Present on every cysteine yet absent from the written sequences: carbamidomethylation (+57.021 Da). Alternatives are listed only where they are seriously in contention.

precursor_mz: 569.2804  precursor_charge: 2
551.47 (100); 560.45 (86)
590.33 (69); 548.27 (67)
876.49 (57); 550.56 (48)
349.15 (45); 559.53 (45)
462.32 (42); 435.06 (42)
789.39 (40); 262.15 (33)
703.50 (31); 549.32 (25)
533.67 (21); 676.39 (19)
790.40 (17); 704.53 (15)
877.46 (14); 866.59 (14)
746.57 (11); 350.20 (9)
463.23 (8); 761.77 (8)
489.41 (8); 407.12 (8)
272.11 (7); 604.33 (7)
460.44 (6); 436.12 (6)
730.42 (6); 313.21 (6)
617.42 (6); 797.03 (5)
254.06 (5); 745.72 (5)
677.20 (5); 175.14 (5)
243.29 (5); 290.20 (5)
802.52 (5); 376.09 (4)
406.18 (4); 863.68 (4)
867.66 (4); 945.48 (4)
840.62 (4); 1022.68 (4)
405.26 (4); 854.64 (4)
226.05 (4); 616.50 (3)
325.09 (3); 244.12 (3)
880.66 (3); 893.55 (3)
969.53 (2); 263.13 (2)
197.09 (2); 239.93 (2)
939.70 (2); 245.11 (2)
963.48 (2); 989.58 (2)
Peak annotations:
y1 +R 175.14
y2 +S 262.15
y3 +S 349.15
y4 +L 462.32
y5 +Q 590.33
y6 +I 703.50
y7 +Y 866.59
b2 +[Formyl]-DQ 272.11
b3 +Y 435.06
b4 +I 548.27
b5 +Q 676.39
b6 +L 789.39
b7 +S 876.49
b8 +S 963.48
b2-H2O 254.06
b8-H2O 945.48
a3 407.12
precursor-H2O^2+ 560.45
y3 isotope 350.20
b3 isotope 436.12
y4 isotope 463.23
b4 isotope 549.32
b5 isotope 677.20
y6 isotope 704.53
b6 isotope 790.40
y7 isotope 867.66
b7 isotope 877.46
Candidate sequences:
#1 [Formyl]-DQYIQLSSR: fairly confident
Calculated mass: 1136.5462 Da
Error: +0.0 ppm
Intensity explained: 65%
Cleavages seen: 7 of 8
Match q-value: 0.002
Order not fixed by the main ion series: D1-Q2

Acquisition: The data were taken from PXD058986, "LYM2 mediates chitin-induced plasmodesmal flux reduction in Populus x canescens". The sample material stems from Populus tremula x Populus alba. The sample: strain: INRA 717-1B4; material: leaf; extract: chitin bead affinity pull-down, SDS-PAGE gel slice in-gel tryptic digest. Peptides were generated by digestion with trypsin. Which instrument? LTQ Orbitrap Velos. MS2 resolution: low (0.5 m/z tolerance).